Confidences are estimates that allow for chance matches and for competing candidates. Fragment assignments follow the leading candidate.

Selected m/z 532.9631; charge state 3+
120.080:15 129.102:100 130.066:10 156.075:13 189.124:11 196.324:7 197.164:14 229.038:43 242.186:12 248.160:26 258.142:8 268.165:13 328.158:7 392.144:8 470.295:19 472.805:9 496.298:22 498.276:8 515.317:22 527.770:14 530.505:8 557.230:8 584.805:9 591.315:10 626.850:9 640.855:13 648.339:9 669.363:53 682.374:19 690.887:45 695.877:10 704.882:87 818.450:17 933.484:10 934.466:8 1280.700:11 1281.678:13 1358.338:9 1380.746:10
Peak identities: 120.08 is imm F | 189.12 is y2 | 527.77 is b9++ | 591.32 is b5 | 640.86 is b11++ | 669.36 is b12++ | 682.37 is y13-H2O++ | 695.88 is b13-H2O++ | 704.88 is b13++ | 1280.70 is b11
Proposed peptide: KSFLDSGYRILGAVA [90%]
Chemical formula: C73H117N19O21
Theoretical neutral mass: 1595.8671 Da
Precursor mass error: +0.2 ppm
Cleavages seen: 5 of 14
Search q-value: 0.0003
Protein: Vinculin (VCL, P18206)
Precursor neutral mass: 1595.867 Da

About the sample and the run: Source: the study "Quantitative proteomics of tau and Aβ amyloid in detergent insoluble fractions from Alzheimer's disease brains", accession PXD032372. The sample under study is from Homo sapiens. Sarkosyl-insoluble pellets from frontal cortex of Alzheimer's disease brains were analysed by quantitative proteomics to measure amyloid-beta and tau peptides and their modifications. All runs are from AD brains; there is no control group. Experimental condition: material: frontal cortex; clinical group: Alzheimer's disease. The protease used was Lys-N. Instrument = Orbitrap Eclipse; fragmentation = HCD.